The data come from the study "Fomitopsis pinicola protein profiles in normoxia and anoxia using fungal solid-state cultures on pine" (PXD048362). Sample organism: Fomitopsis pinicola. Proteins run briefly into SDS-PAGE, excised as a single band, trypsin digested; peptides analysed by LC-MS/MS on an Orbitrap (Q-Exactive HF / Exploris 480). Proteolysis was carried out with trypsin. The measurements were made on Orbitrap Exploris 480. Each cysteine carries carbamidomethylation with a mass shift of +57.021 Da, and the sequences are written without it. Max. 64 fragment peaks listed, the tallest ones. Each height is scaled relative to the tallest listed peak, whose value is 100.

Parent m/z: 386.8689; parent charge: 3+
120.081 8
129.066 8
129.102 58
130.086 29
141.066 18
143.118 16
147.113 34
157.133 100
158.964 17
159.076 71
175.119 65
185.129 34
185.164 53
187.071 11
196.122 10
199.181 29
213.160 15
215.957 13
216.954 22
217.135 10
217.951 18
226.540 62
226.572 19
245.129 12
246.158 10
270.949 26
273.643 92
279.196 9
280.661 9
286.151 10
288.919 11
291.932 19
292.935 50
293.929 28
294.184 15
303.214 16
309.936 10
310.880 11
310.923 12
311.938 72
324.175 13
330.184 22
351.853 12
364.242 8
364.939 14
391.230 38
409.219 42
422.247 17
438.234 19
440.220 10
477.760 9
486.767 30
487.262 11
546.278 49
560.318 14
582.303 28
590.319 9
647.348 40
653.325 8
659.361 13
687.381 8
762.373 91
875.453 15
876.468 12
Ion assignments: 147.11 = y1 +K, 294.18 = y2 +F, 391.23 = y3 +P, 196.12 = y3^2, 590.32 = y6 +AGA, 687.38 = y7 +P, 422.25 = y8^2 +R, 486.77 = y9^2 +E, 187.07 = b2 +DA, 129.10 = y1-H2O, 130.09 = y1-NH3, 477.76 = y9-H2O^2, 159.08 = a2, 120.08 = immonium F
Peptide candidates:
1. DAERPAGAPFK | 99%
PTMs: none | Precursor mass error: +1.7 ppm | Bonds covered: 7 of 10 | Residues the ladder does not order: D1-A2, A6-A8
Probably mixed in: VLAIDSGAEKR, 3+, precursor 386.89. Ions: 175.12 = y1, 213.16 = b2, 303.21 = y2, 560.32 = y5, 647.35 = y6, 762.37 = y7, 875.45 = y8